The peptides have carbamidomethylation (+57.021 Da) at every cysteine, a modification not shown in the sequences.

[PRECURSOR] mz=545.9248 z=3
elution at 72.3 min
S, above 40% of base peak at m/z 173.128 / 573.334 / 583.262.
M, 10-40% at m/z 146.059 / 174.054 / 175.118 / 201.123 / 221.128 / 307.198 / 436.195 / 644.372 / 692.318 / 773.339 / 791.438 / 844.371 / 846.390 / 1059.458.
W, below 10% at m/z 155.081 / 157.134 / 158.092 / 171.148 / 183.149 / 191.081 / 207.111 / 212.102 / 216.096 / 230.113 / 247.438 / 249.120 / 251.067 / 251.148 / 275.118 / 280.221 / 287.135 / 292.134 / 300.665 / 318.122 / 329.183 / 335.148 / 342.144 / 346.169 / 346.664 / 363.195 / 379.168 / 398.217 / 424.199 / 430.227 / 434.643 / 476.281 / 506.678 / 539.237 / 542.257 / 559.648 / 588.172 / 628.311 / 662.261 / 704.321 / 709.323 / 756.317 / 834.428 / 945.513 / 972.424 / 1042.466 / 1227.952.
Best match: SLQTFSQAW[Trp->Kynurenin]FTCR [probable]
Modifications: oxidation to kynurenine on W9 | Error: +0.9 ppm | Bonds covered: 11 of 12 | Protein match: Bone marrow proteoglycan (PRG2, P13727) | Organism: Homo sapiens | Order not shown by the fragments: S1-L2
Peak labels:
| m/z | ion |
|---|---|
| 158.092 | y1-NH3 |
| 173.128 | a2 |
| 175.118 | y1 |
| 201.123 | b2 |
| 212.102 | internal QT-H2O |
| 216.096 | internal SQ |
| 221.128 | internal TF-CO |
| 230.113 | internal QT |
| 249.120 | internal TF |
| 287.135 | internal SQA |
| 292.134 | y4²⁺ |
| 318.122 | y2-NH3 |
| 329.183 | b3 |
| 335.148 | y2 |
| 430.227 | b4 |
| 436.195 | y3 |
| 583.262 | y4 |
| 709.323 | y11-H2O²⁺ |
| 756.317 | y5-NH3 |
| 773.339 | y5 |
| 844.371 | y6 |
| 846.390 | b8-NH3 |
| 972.424 | y7 |
| 1059.458 | y8 |

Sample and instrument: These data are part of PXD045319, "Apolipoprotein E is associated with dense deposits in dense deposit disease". Origin (species): Homo sapiens. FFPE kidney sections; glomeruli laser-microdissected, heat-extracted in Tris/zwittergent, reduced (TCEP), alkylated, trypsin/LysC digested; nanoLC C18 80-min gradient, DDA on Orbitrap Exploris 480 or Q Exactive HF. Recorded for this sample: material: laser-microdissected glomeruli (FFPE kidney biopsy); clinical group: dense deposit disease. Proteolysis: trypsin.